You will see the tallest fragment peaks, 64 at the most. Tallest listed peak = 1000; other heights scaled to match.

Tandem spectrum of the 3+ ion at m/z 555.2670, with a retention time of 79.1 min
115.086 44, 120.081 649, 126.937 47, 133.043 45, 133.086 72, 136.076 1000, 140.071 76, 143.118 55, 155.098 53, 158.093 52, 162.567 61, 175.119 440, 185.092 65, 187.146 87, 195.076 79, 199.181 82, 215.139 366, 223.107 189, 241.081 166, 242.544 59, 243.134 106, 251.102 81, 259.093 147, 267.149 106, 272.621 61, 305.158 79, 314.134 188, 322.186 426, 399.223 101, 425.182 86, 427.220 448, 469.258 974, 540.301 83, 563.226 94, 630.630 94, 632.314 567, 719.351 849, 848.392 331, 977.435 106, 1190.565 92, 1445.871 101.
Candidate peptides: {"ETTLLEEESYFFR": "99%"}
Precursor mass error: +0.9 ppm
Matched intensity: 83%
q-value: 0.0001
From protein: Methionine--tRNA ligase (metG, P56127)
Location: 153-165
Species: Helicobacter pylori
Ion assignments: 175.119 -> y1, 322.186 -> y2, 469.258 -> y3, 632.314 -> y4, 719.351 -> y5, 848.392 -> y6, 977.435 -> y7, 158.093 -> y1-17, 305.158 -> y2-17, 314.134 -> b3-18, 427.220 -> b4-18, 540.301 -> b5-18, 187.146 -> int. TL-28, 215.139 -> int. TL, 223.107 -> int. SY-28, 241.081 -> int. EE-18, 243.134 -> int. LE, 251.102 -> int. SY, 259.093 -> int. EE, 120.081 -> immonium F, 136.076 -> immonium Y

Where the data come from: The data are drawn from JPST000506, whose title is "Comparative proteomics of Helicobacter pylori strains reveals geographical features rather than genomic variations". The sample: organism: Helicobacter pylori. Proteins were cut into peptides with trypsin.